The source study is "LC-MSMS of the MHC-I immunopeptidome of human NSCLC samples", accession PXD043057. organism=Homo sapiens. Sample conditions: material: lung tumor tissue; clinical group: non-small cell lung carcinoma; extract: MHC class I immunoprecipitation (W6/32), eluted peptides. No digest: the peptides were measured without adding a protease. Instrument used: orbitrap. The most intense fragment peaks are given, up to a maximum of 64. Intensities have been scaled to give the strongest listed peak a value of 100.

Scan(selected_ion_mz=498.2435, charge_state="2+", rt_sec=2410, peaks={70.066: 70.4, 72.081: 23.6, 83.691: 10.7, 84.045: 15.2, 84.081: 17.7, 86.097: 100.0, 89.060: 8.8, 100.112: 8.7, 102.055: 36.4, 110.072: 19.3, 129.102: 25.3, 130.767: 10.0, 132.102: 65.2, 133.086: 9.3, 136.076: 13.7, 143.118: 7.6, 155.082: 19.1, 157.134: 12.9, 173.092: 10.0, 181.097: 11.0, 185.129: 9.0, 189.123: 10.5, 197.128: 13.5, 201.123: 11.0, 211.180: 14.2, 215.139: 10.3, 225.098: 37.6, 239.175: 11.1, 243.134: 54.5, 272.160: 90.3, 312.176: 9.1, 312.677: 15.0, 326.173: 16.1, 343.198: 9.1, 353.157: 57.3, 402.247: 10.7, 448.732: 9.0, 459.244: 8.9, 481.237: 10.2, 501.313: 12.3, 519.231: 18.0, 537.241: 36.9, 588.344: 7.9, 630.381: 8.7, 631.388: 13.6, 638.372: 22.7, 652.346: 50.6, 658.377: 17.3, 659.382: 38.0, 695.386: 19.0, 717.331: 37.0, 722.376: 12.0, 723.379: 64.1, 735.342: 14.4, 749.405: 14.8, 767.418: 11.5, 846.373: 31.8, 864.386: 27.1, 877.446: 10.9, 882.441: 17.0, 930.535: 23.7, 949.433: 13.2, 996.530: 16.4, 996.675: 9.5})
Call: SHQPSPTEL - fair
Neutral mass: 994.472 Da
Matched peaks:
y_1	132.102
y_4	459.244
b_2	225.098
b_3	353.157
b_5	537.241
b_7	735.342
b_8	864.386
y_2-H2O	243.134
b_5-H2O	519.231
b_7-H2O	717.331
b_8-H2O	846.373
Imm-P	70.066
Imm-E-H2O	84.045
Imm-L/I	86.097
Imm-E	102.055
Imm-H	110.072